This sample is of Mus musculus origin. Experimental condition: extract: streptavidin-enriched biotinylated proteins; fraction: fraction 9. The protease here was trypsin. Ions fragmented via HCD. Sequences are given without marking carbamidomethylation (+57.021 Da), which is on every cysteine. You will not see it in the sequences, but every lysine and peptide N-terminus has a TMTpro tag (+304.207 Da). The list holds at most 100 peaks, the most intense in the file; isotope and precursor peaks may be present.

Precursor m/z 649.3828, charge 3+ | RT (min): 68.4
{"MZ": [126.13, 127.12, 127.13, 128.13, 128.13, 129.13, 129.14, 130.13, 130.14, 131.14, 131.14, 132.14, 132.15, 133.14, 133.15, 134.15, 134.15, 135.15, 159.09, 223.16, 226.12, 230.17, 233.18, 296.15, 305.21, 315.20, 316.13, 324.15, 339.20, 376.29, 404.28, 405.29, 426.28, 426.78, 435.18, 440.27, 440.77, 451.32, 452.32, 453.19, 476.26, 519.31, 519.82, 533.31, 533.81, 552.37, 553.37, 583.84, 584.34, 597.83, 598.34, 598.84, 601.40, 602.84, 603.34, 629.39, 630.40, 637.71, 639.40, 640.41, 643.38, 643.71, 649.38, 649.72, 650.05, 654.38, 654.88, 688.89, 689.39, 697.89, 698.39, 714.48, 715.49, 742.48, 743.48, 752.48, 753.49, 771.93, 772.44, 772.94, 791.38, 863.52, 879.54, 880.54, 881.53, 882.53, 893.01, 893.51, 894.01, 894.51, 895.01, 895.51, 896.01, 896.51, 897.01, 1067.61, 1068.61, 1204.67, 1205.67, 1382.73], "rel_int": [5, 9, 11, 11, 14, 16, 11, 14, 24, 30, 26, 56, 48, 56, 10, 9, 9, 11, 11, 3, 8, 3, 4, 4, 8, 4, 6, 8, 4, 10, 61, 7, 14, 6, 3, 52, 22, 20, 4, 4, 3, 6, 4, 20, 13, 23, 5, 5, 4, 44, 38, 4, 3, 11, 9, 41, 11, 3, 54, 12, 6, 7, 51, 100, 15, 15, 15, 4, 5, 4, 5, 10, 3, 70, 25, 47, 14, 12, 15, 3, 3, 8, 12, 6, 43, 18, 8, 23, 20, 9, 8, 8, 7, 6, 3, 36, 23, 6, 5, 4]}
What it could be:
  VPQIHWELSTK, probability 99%
Modifications: only the fixed ones
Chemical formula: C78[13C]14H146N18[15N]4O23
Intensity explained: 91%
Backbone bonds with an ion: 9 of 10
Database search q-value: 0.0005
Source protein: AarF domain-containing protein kinase 1 (Adck1, Q9D0L4)
Residues: 248-258
Species: Mus musculus
Annotated peaks:
126.13  reporter ion
127.12  reporter ion
127.13  reporter ion
128.13  reporter ion
128.13  reporter ion
129.13  reporter ion
129.14  reporter ion
130.13  reporter ion
130.14  reporter ion
131.14  reporter ion
131.14  reporter ion
132.14  reporter ion
132.15  reporter ion
133.14  reporter ion
133.15  reporter ion
134.15  reporter ion
134.15  reporter ion
135.15  reporter ion
159.09  immonium W
226.12  internal PQ
296.15  internal HW-CO
305.21  cleaved tag
316.13  internal WE
324.15  internal HW
339.20  internal PQI
376.29  a1
404.28  b1
405.29  b1 isotope
435.18  internal HWE-H2O
440.27  b5++
440.77  b5++ isotope
451.32  y1
452.32  y1 isotope
453.19  internal HWE
476.26  internal PQIH
533.31  b6++
533.81  b6++ isotope
552.37  y2
553.37  y2 isotope
597.83  b7++
598.34  b7++ isotope
598.84  b7++ 2nd isotope
601.40  a3
602.84  y7++
603.34  y7++ isotope
629.39  b3
630.40  b3 isotope
639.40  y3
640.41  y3 isotope
643.38  p-H2O+++
643.71  p-H2O+++ isotope
649.38  p+++
649.72  p+++ isotope
650.05  p+++ 2nd isotope
654.38  b8++
654.88  b8++ isotope
688.89  b9-H2O++
689.39  b9-H2O++ isotope
697.89  b9++
698.39  b9++ isotope
714.48  a4
715.49  a4 isotope
742.48  b4
743.48  b4 isotope
752.48  y4
753.49  y4 isotope
771.93  y10++
772.44  y10++ isotope
772.94  y10++ 2nd isotope
791.38  internal PQIHWE
863.52  y5-H2O
879.54  b5
880.54  b5 isotope
881.53  y5
882.53  y5 isotope
1067.61  y6
1068.61  y6 isotope
1204.67  y7
1205.67  y7 isotope